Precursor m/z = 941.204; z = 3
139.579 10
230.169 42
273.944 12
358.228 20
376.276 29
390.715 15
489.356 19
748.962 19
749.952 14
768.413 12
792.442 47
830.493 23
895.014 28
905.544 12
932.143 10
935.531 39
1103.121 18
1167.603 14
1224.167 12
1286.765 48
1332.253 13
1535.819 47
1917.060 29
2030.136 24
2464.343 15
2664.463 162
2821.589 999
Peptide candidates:
#1 [TMT6plex]-QSLEELK[TMT6plex]PIYEQIC[Propionamide]EIK[TMT6plex]	0.99
Modified residues: a TMT 6/10/11-plex tag on the N-terminus, a TMT 6/10/11-plex tag on K7, propionamide on C14 and a TMT 6/10/11-plex tag on K17
Formula: C119[13C]12H216N25[15N]3O37S
Share of listed intensity explained: 84%
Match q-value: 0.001
From protein: GTP-binding protein Di-Ras2 (Diras2, Q5PR73)
Species: Mus musculus
Observed mass: 2820.590 Da
Order not shown by the fragments: S2-K7, P8-I9, C14-E15
Explained peaks: 376.276 is y1 | 489.356 is y2 | 792.442 is y4 | 905.544 is y5 | 1535.819 is y10 | 768.413 is y10 2+ | 2464.343 is y16 | 358.228 is b1 | 1286.765 is b7 | 748.962 is b9 2+ | 830.493 is b10 2+ | 895.014 is b11 2+ | 1917.060 is b12 | 2030.136 is b13 | 1224.167 is y16-NH3 2+ | 935.531 is parent-NH3 3+ | 2821.589 is parent | 230.169 is cleaved tag

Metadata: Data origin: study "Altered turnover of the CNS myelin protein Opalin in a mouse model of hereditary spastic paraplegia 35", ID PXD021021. Sampled organism(s): Mus musculus. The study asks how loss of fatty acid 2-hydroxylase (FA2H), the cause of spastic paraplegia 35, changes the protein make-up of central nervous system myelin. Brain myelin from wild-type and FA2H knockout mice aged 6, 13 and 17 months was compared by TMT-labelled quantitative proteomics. Recorded for this sample: material: brain myelin; mixed conditions: wild type and FA2H knockout at 6, 13 and 17 months. Proteins were proteolysed with trypsin. The measurements were made on LTQ Orbitrap Velos. Processing: isotope clusters collapsed and converted to charge 1; other peaks left as measured.